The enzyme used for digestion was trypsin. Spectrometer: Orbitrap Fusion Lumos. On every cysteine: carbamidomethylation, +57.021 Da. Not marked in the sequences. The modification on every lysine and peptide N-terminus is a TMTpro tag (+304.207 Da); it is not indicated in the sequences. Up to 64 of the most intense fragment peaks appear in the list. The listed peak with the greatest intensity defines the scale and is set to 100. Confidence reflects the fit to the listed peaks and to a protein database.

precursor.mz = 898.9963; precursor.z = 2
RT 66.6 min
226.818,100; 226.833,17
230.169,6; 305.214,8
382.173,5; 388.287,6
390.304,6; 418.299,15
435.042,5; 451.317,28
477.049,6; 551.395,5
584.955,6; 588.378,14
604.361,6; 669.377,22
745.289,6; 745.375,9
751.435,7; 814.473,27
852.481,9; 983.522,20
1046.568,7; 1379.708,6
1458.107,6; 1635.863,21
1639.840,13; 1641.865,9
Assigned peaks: 451.317 y1 | 588.378 y2 | 814.473 y4 | 1046.568 y6 | 1379.708 y9 | 418.299 b1 | 604.361 b3 | 751.435 b4 | 852.481 b5 | 983.522 b6 | 390.304 a1 | 305.214 intact tag
Best match: LGEFTMPEHK, probability 99%
Molecular formula: C69[13C]14H131N15[15N]4O22S | Matched intensity: 39% | Cleavages seen: 7 of 9 | Order not fixed by the main ion series: G2-E3, P7-E8